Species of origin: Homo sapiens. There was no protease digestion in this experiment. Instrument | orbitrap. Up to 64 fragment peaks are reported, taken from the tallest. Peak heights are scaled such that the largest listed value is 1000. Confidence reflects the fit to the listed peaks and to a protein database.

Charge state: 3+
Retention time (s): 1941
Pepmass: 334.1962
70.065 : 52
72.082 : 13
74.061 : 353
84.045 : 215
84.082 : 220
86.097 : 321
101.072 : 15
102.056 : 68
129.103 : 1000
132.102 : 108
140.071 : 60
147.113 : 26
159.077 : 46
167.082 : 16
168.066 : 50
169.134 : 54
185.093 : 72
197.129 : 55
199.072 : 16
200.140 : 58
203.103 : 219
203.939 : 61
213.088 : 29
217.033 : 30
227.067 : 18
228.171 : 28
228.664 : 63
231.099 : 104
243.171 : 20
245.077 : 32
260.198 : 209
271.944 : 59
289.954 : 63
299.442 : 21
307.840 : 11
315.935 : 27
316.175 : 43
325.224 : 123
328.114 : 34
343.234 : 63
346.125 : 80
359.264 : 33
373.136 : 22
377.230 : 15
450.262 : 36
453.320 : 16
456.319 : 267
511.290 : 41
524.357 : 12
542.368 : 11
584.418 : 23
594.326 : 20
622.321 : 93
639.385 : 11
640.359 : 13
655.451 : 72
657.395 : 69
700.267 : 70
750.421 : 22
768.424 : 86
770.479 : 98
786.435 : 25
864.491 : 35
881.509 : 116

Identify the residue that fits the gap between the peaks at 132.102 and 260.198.
Peak-to-peak difference 128.096; matches lysine (K), residue mass 128.095.

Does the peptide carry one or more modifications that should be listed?
None to report.

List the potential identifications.
1. TEDAKPVKI (confidence 0.99)

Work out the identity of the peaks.
y_1 at 132.102, y_2 at 260.198, y_3 at 359.264, y_4 at 456.319, y_4++ at 228.664, y_5 at 584.418, y_6 at 655.451, y_7 at 770.479, y_8++ at 450.262, b_2 at 231.099, b_3 at 346.125, y_2-NH3 at 243.171, y_7-NH3++ at 377.230, y_8-H2O at 881.509, b_2-H2O at 213.088, b_3-H2O at 328.114, a_1 at 74.061, a_2 at 203.103, internal-PV-CO at 169.134, internal-PV at 197.129, internal-AK at 200.140, internal-ED-H2O at 227.067, internal-VK at 228.171, internal-ED at 245.077, internal-KPV at 325.224, internal-KPVK at 453.320, imm. P at 70.065, imm. V at 72.082, imm. E-H2O at 84.045, imm. K-NH3 at 84.082, imm. L/I at 86.097, imm. E at 102.056

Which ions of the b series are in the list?
b2 and b3.

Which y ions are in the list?
y1, y2, y3, y4, y5, y6, y7 and y8.

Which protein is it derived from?
STAGA complex 65 subunit gamma (SUPT7L, O94864), residues 267 to 275.

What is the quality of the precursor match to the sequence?
The m/z calculates to 334.1940, so the error is +6.7 ppm.